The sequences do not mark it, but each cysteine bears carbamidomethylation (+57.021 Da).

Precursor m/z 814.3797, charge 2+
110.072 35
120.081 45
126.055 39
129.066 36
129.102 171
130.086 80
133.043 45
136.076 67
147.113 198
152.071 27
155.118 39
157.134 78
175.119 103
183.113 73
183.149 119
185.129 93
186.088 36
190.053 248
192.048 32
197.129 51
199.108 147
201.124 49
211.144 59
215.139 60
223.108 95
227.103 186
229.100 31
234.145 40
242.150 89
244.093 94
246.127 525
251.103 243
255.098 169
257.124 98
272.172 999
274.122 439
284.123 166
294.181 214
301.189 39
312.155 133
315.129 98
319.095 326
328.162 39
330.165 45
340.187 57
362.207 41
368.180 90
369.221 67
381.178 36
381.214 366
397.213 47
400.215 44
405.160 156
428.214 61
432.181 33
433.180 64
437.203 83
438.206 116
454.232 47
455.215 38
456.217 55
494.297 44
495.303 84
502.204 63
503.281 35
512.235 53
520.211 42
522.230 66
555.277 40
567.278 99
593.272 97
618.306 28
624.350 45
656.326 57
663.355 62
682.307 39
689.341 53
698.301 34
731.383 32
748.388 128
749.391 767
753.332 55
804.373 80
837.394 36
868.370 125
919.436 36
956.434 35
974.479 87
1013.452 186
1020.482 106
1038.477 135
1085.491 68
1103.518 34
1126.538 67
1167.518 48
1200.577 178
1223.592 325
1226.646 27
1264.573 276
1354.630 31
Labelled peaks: 147.113 is y1 +K, 454.232 is y4 +SGY, 555.277 is y5 +T, 656.326 is y6 +T, 956.434 is y9 +GNE, 1013.452 is y10 +G, 1126.538 is y11 +L, 1223.592 is y12 +P, 1354.630 is y13 +M, 274.122 is b2 +CL, 405.160 is b3 +M, 129.102 is y1-H2O, 130.086 is y1-NH3, 437.203 is y4-NH3, 133.043 is a1, 246.127 is a2, 136.076 is imm Y
Proposed sequence: CLMPLGGNETTSGYK
ID confidence: 99%
Mods: only the fixed ones; Chemical formula: C68H110N18O24S2; Precursor error: +4.1 ppm; Matched intensity: 23%; Bond coverage: 9 of 14; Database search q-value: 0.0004; Measured neutral mass: 1626.745 Da; Stretches of unproven order: C1-L2, G7-E9, S12-Y14

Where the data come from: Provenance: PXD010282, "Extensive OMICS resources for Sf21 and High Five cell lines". The study's record names Spodoptera frugiperda and Trichoplusia ni. The sample was digested using trypsin. The peak lists were processed by MaxQuant, which moves fragments of known charge to their 1+ m/z.